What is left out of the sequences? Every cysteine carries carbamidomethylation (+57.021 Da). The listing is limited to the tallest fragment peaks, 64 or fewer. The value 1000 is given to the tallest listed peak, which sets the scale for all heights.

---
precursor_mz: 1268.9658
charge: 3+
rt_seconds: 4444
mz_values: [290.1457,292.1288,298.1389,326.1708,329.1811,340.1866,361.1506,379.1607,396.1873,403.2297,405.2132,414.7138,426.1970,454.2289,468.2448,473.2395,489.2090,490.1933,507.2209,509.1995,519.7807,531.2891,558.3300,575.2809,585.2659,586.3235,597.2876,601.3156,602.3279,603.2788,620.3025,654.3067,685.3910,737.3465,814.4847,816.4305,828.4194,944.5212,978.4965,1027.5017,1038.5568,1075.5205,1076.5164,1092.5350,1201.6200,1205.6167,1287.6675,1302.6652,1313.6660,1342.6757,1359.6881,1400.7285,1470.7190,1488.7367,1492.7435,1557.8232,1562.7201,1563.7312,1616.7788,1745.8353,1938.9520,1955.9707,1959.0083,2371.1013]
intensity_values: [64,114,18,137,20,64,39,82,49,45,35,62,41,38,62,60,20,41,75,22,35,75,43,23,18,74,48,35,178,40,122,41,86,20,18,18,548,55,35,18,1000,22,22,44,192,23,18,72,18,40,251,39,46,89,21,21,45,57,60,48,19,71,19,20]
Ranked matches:
- NTYQLPDLFLVMATQNPIEQEGTYPLPEAQLDR, high, 99%
Calculated monoisotopic mass: 3803.8716 Da
Precursor mass error: +1.0 ppm
Bond coverage: 18 of 32
Protein: MoxR-like ATPase (VSAL_II0527, B6ERE8)
Position in protein: 131-163
Observed mass: 3803.876 Da
Order not fixed by the main ion series: N1-Y3, P6-F9, V11-N16, P17-I18, P25-L26, P27-E28, D32-R33
Fragment assignments:
ion	m/z
y2	290.1457
y3	403.2297
y4	531.2891
y5	602.3279
y7	828.4194
y7++	414.7138
y9	1038.5568
y9++	519.7807
y10	1201.6200
y10++	601.3156
y11	1302.6652
y12	1359.6881
y13	1488.7367
y14	1616.7788
y15	1745.8353
y17	1955.9707
y17++	978.4965
b3	379.1607
b4	507.2209
b5	620.3025
b9	1092.5350
b10	1205.6167
y12-NH3	1342.6757
y13-H2O	1470.7190
y17-NH3	1938.9520
b3-H2O	361.1506
b4-H2O	489.2090
b4-NH3	490.1933
b5-NH3	603.2788
b11-NH3	1287.6675
int. YQ	292.1288
int. PEA	298.1389
int. LPD	326.1708
int. PIE	340.1866
int. YQL	405.2132
int. PEAQ	426.1970
int. QLPD	454.2289
int. PIEQ	468.2448
int. PDLF	473.2395
int. PDLFL	586.3235
int. PIEQE	597.2876
int. PIEQEG	654.3067
int. PDLFLV	685.3910

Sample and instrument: The biological source of the sample is Aliivibrio salmonicida LFI1238. Conditions of this sample: strain: LFI1238; medium: minimal medium with 1% beta-chitin as sole carbon source; time: mid-exponential phase. Enzyme: trypsin. The instrument in this experiment was Q Exactive; ions were fragmented by HCD.